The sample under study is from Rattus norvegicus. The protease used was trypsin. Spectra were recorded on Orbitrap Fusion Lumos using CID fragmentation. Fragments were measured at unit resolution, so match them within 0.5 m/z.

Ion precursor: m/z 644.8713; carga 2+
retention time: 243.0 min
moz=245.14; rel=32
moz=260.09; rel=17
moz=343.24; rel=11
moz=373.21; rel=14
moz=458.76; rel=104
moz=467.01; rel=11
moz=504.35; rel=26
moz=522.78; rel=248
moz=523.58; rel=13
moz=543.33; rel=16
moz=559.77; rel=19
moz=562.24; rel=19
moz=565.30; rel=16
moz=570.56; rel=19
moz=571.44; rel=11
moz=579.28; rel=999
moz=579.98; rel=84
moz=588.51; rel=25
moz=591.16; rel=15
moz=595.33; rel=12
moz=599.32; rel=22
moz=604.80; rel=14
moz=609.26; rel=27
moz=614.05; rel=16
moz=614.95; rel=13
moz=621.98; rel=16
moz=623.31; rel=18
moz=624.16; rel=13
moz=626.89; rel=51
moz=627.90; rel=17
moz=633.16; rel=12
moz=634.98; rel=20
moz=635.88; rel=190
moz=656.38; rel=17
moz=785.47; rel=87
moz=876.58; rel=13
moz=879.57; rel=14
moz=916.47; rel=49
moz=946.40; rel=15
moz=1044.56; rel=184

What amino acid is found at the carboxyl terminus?
That is leucine or isoleucine (L/I).

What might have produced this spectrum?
{"[TMT6plex]-IAELEMQLL": "confident"}

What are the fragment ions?
245.14: y2 +LL, 504.35: y4 +MQ, 785.47: b5, 916.47: b6 +M, 1044.56: b7 +Q, 635.88: parent-H2O++

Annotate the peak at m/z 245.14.
The identity of the m/z 245.14 peak is y2: the last 2 residues (LL), charge 1+.

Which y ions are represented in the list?
y2 and y4.

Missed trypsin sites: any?
Count: 0.